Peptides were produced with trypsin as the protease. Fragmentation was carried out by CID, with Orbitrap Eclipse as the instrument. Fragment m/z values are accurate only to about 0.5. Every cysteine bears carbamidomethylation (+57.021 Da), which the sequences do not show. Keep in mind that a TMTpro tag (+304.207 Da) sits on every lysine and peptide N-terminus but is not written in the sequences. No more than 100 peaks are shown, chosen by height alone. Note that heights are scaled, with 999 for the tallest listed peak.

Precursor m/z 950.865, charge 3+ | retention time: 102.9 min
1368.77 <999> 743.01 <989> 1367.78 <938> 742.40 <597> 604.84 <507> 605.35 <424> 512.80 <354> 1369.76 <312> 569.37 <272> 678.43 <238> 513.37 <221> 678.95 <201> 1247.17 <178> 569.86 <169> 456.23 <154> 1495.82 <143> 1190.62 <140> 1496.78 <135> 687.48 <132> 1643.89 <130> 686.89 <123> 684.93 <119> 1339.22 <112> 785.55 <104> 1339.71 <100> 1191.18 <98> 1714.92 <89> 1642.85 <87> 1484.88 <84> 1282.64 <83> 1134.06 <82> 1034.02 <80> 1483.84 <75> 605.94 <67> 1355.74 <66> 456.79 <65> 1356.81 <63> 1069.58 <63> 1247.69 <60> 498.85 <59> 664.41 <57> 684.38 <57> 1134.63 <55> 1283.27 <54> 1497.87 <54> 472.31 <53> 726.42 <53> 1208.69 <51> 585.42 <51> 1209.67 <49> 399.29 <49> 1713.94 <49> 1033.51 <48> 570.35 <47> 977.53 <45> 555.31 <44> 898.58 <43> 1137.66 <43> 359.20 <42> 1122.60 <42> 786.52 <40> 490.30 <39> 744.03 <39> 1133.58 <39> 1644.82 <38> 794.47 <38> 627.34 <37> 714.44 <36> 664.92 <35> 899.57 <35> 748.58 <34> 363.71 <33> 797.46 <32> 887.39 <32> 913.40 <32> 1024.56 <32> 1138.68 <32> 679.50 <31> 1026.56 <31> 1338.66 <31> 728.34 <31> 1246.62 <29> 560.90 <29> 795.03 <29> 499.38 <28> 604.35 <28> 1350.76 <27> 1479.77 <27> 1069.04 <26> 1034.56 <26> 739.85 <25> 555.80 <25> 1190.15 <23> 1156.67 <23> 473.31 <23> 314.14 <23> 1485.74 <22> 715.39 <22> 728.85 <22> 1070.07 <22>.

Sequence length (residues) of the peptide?
It contains 23 residues.

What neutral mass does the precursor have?
Subtract 1.00728 from the m/z and multiply the result by 3: 2849.573 Da.

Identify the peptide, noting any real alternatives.
GQHVANLLAFQPDEQIAEILAIR (confidence 99%)

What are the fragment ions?
- y3, 359.20
- b6++, 456.23
- b2, 490.30
- b7++, 512.80
- b8++, 569.37
- y5, 585.42
- b9++, 604.84
- b3, 627.34
- b10++, 678.43
- y12++, 684.38
- y6, 714.44
- b4, 726.42
- b11++, 742.40
- y13++, 748.58
- y7, 785.55
- y7 M+1, 786.52
- b5, 797.46
- y8, 898.58
- b7, 1024.56
- y9, 1026.56
- b18++, 1134.06
- b19++, 1190.15
- b9, 1208.69
- b9 M+1, 1209.67
- b20++, 1247.17
- b21++, 1282.64
- b22++, 1339.22
- b10, 1355.74
- b10 M+1, 1356.81
- y12, 1367.78
- y12 M+1, 1368.77
- b11, 1483.84
- b11 M+1, 1484.88
- y13, 1495.82
- y13 M+1, 1496.78
- y14, 1642.85
- y15, 1713.94

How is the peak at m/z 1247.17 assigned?
Peak m/z 1247.17 -> b20++: the first 20 residues (GQHVANLLAFQPDEQIAEIL), charge 2+.

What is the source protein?
DNA gyrase subunit A (gyrA, A0ABY3WC00), residues 598 to 620.

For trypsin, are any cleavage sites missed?
No site was missed.